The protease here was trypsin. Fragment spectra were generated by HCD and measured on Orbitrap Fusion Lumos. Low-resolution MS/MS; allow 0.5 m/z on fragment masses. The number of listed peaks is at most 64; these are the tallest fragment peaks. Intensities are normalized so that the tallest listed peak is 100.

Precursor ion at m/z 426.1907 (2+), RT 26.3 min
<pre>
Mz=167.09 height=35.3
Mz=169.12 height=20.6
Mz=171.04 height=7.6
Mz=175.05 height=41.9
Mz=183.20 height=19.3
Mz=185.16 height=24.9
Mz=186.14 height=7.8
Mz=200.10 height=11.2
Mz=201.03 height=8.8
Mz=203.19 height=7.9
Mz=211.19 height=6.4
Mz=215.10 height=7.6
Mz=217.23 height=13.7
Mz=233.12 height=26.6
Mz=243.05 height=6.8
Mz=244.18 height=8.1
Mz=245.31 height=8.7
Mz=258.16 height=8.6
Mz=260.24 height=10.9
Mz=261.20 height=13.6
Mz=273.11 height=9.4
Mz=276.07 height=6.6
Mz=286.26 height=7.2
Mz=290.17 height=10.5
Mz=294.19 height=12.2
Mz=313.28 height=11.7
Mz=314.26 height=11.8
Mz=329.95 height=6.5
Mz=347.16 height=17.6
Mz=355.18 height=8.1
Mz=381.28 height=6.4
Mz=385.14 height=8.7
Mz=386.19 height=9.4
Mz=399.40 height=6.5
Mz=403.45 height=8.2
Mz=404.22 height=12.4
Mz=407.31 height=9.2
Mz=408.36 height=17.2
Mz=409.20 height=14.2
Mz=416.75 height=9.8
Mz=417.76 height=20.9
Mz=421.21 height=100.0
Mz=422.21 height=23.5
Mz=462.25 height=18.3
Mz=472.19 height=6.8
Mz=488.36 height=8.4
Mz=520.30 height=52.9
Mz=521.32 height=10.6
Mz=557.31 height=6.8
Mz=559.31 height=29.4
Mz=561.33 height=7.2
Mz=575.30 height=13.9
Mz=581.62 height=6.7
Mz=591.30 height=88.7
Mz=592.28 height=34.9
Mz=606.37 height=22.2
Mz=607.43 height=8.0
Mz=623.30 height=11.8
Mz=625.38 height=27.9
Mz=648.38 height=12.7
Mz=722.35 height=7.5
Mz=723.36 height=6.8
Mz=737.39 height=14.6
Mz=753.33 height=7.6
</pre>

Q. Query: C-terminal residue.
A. That is arginine (R).

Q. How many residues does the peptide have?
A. Residue count: 7.

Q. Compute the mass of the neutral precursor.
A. (m/z − 1.00728) × 2 = 850.367 Da.

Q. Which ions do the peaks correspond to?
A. 175.05 = y1 +R, 290.17 = y2 +D, 421.21 = y3 +M, 520.30 = y4 +V, 591.30 = y5 +A, 722.35 = y6 +M, 261.20 = b2 +EM, 273.11 = y2-NH3, 404.22 = y3-NH3, 243.05 = b2-H2O, 233.12 = a2, 422.21 = y3 iso1, 521.32 = y4 iso1, 592.28 = y5 iso1

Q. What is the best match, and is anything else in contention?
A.
#1 EMAVMDR 99%

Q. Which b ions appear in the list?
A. b2.

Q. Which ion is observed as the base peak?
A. The peak at m/z 421.21 is the ion y3, which here means the last 3 residues (MDR), charge 1+.